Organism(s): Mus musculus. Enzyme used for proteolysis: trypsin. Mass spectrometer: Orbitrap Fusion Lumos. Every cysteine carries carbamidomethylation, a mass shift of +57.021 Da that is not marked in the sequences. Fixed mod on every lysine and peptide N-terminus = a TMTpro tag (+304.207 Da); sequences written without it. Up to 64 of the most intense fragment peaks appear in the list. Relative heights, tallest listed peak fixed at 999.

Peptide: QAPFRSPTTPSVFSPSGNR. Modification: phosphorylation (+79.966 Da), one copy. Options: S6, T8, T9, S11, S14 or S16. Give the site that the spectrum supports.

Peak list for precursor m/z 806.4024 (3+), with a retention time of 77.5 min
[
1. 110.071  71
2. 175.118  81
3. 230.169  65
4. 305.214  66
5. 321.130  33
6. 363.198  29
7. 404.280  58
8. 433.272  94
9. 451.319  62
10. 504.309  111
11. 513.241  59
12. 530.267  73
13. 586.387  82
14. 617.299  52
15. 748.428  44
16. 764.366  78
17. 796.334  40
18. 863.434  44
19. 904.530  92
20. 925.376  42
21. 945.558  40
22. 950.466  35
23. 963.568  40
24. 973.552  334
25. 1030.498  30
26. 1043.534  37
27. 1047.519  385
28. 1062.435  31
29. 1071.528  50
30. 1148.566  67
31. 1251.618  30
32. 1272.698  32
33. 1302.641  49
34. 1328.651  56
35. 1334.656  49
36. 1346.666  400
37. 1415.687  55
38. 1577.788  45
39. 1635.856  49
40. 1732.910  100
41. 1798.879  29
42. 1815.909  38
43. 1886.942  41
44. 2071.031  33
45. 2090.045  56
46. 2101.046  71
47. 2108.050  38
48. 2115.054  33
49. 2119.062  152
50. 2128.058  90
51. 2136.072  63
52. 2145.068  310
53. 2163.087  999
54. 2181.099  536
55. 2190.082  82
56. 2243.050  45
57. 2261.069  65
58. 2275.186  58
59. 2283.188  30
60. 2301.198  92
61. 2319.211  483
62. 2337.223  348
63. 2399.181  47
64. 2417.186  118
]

Localization to S6 is in line with b6 at 1071.528 and y13 at 1346.666; localization to T8 is not. S6 accounts for b6 at 1071.528, y11 at 1148.566 and y13 at 1346.666, which T9 cannot do. S6 accounts for y10 at 1047.519, y11 at 1148.566 and y13 at 1346.666, which S11 cannot do. S6 is the site: QAPFRS(+79.97)PTTPSVFSPSGNR.

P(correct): 99%
Annotation: y1 at 175.118, y5 at 530.267, y6 at 617.299, y7 at 764.366, y8 at 863.434, y9 at 950.466, y10 at 1047.519, y11 at 1148.566, y13 at 1346.666, b1 at 433.272, b2 at 504.309, b4 at 748.428, b5 at 904.530, b6 at 1071.528, y5-NH3 at 513.241, y10-NH3 at 1030.498, y13-H2O at 1328.651, y14-H3PO4 at 1415.687, y17-H3PO4 at 1815.909, y18-H3PO4 at 1886.942, b6-H3PO4 at 973.552, b8-H2O at 1251.618, b9-H3PO4 at 1272.698, a6 at 1043.534, precursor at 2417.186, intact tag at 305.214